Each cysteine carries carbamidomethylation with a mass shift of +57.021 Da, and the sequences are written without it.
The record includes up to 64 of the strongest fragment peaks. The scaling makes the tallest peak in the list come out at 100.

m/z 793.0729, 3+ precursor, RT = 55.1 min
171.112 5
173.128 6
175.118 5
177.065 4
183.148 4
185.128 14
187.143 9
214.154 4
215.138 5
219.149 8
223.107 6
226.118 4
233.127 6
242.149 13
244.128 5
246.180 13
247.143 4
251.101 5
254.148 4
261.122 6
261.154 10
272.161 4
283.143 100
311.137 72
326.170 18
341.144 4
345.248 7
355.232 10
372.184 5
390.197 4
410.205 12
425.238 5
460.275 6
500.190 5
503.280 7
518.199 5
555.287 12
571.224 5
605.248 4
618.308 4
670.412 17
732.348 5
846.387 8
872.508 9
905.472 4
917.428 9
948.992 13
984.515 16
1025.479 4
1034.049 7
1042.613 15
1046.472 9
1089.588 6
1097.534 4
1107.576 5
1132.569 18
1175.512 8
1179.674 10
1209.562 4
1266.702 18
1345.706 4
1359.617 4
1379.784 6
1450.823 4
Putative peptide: YFVAGGTCAAISHGITTPIDVVK (prob. 90%)
Chemical formula: C107H169N27O32S; Calculated mass: 2376.2148 Da; Precursor mass error: -7.5 ppm; Backbone bonds with an ion: 14 of 22; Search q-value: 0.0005; Taxon: Phaeodactylum tricornutum; Observed mass: 2376.197 Da; Order not fixed by the main ion series: G5-A9, G14-I15, P18-I19, V22-K23
Ion assignments:
171.112 5 VA internal
173.128 6 y3 2+
175.118 5 ?
177.065 4 ?
183.148 4 ?
185.128 14 ?
187.143 9 IT-CO internal
214.154 4 ?
215.138 5 IT internal
219.149 8 FV-CO internal
223.107 6 ?
226.118 4 ?
233.127 6 ?
242.149 13 ?
244.128 5 ?
246.180 13 y2
247.143 4 FV internal
251.101 5 ?
254.148 4 ?
261.122 6 ?
261.154 10 ?
272.161 4 ?
283.143 100 a2
311.137 72 b2
326.170 18 PID internal
341.144 4 ?
345.248 7 y3
355.232 10 ?
372.184 5 ?
390.197 4 ?
410.205 12 b3
425.238 5 PIDV internal
460.275 6 y4
500.190 5 ?
503.280 7 ?
518.199 5 ?
555.287 12 ?
571.224 5 ?
605.248 4 ?
618.308 4 ?
670.412 17 y6
732.348 5 ?
846.387 8 ?
872.508 9 y8
905.472 4 ?
917.428 9 ?
948.992 13 y19 2+
984.515 16 y20 2+
1025.479 4 ?
1034.049 7 y21 2+
1042.613 15 y10
1046.472 9 ?
1089.588 6 ?
1097.534 4 ?
1107.576 5 y22 2+
1132.569 18 ?
1175.512 8 ?
1179.674 10 y11
1209.562 4 ?
1266.702 18 y12
1345.706 4 ?
1359.617 4 ?
1379.784 6 y13
1450.823 4 y14
Likely co-fragmented peptide: LASYLDKVQALEEANNDLENK, charge 3, m/z 793.07; its peaks: 185.128 -> b2; 261.154 -> y2; 272.161 -> b3; 390.197 -> y3; 503.280 -> y4; 618.308 -> y5; 732.348 -> y6; 846.387 -> y7; 917.428 -> y8; 1046.472 -> y9; 1089.588 -> b10; 1175.512 -> y10

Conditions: Sample origin: Phaeodactylum tricornutum. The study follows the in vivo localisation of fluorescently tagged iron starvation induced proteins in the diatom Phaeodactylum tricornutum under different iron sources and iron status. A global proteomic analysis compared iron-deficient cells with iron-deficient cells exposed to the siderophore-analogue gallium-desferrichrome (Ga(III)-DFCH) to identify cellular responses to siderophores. Experimental condition: material: cells. Peptides were produced with trypsin as the protease. The mass spectrometer was Q Exactive Plus.